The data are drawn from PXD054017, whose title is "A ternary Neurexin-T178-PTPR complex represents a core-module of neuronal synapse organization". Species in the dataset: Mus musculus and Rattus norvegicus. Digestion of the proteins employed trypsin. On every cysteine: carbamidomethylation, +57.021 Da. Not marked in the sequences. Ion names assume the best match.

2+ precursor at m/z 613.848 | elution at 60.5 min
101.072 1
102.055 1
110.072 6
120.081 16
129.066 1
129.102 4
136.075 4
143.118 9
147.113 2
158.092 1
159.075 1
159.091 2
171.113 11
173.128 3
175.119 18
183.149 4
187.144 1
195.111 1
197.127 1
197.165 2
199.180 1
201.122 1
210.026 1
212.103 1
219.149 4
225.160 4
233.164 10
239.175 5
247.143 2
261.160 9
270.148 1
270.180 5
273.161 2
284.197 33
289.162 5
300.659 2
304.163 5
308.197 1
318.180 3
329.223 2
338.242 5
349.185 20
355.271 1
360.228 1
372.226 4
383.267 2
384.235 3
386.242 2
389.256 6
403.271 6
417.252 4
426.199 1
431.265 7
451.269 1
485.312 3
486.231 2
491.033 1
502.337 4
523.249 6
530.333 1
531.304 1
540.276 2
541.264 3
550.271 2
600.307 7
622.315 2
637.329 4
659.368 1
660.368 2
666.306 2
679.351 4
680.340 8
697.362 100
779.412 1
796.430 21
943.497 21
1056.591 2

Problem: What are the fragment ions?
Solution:
m/z 175.119: y(1)
m/z 600.307: y(5)
m/z 300.659: y(5)++
m/z 697.362: y(6)
m/z 349.185: y(6)++
m/z 796.430: y(7)
m/z 943.497: y(8)
m/z 1056.591: y(9)
m/z 171.113: b(2)
m/z 284.197: b(3)
m/z 431.265: b(4)
m/z 530.333: b(5)
m/z 158.092: y(1)-NH3
m/z 486.231: y(4)-NH3
m/z 679.351: y(6)-H2O
m/z 680.340: y(6)-NH3
m/z 143.118: a(2)
m/z 403.271: a(4)
m/z 502.337: a(5)
m/z 195.111: int. PP
m/z 197.127: int. VP
m/z 212.103: int. PN
m/z 219.149: int. FV-CO
m/z 233.164: int. LF-CO
m/z 247.143: int. FV
m/z 261.160: int. LF
m/z 360.228: int. LFV
m/z 426.199: int. PNVD
m/z 523.249: int. PPNVD
m/z 120.081: Imm-F

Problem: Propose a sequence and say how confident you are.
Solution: GLLFVPPNVDR
Confidence: near certain